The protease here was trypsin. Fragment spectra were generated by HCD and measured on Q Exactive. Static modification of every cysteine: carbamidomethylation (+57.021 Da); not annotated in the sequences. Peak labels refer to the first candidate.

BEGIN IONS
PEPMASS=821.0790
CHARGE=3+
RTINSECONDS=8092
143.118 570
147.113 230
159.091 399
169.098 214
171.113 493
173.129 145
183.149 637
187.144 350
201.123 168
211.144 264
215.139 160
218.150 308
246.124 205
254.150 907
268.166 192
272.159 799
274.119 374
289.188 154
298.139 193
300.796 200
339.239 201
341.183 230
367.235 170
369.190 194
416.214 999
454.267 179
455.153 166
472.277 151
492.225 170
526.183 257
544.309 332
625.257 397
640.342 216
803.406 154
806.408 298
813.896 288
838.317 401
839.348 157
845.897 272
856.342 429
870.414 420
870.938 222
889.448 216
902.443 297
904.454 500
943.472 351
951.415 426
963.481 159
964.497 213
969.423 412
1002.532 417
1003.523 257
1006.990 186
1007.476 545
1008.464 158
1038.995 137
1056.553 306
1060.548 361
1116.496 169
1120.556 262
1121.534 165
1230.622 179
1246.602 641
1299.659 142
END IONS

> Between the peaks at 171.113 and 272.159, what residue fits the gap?
The observed gap, 101.046, agrees with the residue mass of threonine (T), 101.048.

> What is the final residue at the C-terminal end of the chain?
K = lysine.

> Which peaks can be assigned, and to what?
147.113,y1
218.150,y2
289.188,y3
870.414,y8
1007.476,y9
1120.556,y10
845.897,y16 2+
902.443,y17 2+
1038.995,y19 2+
171.113,b2
272.159,b3
472.277,b5
201.123,y2-NH3
806.408,y8-CH4SO
943.472,y9-CH4SO
1056.553,y10-CH4SO
813.896,y16-CH4SO 2+
254.150,b3-H2O
367.235,b4-H2O
454.267,b5-H2O
640.342,b6-H2O
143.118,a2
159.091,imm(W)

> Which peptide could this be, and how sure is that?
{"GLTLSWIGDGNNILHSIM[+15.9949]M[+15.9949]SAAK": "99%"}

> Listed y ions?
y1, y2, y3, y8, y9, y10, y16, y17 and y19.